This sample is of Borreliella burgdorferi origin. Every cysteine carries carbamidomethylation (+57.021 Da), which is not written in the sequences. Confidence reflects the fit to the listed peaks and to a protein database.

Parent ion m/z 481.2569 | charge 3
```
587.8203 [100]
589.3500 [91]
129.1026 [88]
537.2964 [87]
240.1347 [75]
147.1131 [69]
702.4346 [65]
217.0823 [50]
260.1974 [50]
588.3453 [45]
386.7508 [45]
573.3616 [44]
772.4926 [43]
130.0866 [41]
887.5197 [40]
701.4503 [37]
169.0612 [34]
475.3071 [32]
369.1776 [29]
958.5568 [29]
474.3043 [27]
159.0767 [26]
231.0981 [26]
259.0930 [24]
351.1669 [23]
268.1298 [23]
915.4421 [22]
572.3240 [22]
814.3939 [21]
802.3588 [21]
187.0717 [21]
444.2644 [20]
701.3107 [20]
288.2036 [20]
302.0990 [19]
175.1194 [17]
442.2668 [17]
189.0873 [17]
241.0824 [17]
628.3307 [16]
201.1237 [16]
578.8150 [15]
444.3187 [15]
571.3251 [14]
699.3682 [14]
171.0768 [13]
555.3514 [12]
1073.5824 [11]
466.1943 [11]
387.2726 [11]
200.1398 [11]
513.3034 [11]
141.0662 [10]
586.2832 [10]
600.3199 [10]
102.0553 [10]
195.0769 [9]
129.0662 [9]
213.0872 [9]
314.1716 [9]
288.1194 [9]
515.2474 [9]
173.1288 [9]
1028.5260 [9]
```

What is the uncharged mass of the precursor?
Using (m/z − 1.00728) × 3, the mass is 1440.749 Da.

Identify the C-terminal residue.
Residue: lysine (K).

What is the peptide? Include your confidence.
[-18.0106]-EGVTDADAKEAILK - high

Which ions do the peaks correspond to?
{"147.1131": "y1", "260.1974": "y2", "444.3187": "y4", "573.3616": "y5", "701.4503": "y6", "772.4926": "y7", "386.7508": "y7^2", "887.5197": "y8", "444.2644": "y8^2", "958.5568": "y9", "1073.5824": "y10", "537.2964": "y10^2", "587.8203": "y11^2", "169.0612": "b2", "268.1298": "b3", "369.1776": "b4", "129.1026": "y1-H2O", "130.0866": "y1-NH3", "555.3514": "y5-H2O", "578.8150": "y11-H2O^2", "351.1669": "b4-H2O", "466.1943": "b5-H2O", "141.0662": "a2", "240.1347": "a3", "159.0767": "DA-CO internal", "173.1288": "VT-CO internal", "187.0717": "DA internal", "189.0873": "TD-CO internal", "200.1398": "AK internal", "201.1237": "VT internal", "217.0823": "TD internal", "288.1194": "TDA internal", "302.0990": "DAD internal", "314.1716": "EAI internal", "442.2668": "KEAI internal", "102.0553": "E immonium"}

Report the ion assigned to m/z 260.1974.
The ion observed at m/z 260.1974 is y2. It represents the last 2 residues (LK), charge 1+.

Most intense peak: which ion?
m/z 587.8203 corresponds to y11^2, i.e. the last 11 residues (TDADAKEAILK), charge 2+.

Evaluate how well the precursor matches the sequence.
Referenced to the computed m/z of 481.2560, the error is +2.0 ppm.